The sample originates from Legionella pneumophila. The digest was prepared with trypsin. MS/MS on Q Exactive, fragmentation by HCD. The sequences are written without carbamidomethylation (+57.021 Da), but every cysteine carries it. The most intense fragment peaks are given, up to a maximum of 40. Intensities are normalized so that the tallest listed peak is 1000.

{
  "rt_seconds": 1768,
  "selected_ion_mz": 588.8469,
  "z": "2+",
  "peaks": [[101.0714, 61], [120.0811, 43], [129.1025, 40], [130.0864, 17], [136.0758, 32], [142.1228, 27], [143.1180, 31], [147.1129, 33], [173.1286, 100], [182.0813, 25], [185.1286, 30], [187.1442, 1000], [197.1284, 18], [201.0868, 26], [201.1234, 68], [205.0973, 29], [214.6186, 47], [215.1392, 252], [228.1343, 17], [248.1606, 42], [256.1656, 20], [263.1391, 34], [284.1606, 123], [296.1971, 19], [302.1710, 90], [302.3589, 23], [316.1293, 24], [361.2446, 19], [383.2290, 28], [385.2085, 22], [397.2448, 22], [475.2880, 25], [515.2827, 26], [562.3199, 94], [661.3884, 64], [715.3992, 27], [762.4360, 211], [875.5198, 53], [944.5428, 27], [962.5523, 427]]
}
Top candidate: TISITVSNITK
Confidence in the match: high, 99%
Modifications: none; Theoretical neutral mass: 1175.6762 Da; Error: +2.6 ppm; Intensity explained: 83%; From protein: Lon protease (lon, A0A128JGR0); Residues: 579-589; Protein's organism: Legionella pneumophila; Precursor neutral mass: 1175.679 Da
What each peak is:
- y1-H2O, 129.1025
- y1-NH3, 130.0864
- y1, 147.1129
- IS-CO internal, 173.1286
- a2, 187.1442
- b2-H2O, 197.1284
- IS internal, 201.1234
- b2, 215.1392
- NI internal, 228.1343
- y2, 248.1606
- b3-H2O, 284.1606
- b3, 302.1710
- y3, 361.2446
- b4-H2O, 397.2448
- y4, 475.2880
- y5, 562.3199
- y6, 661.3884
- y7, 762.4360
- y8, 875.5198
- y9-H2O, 944.5428
- y9, 962.5523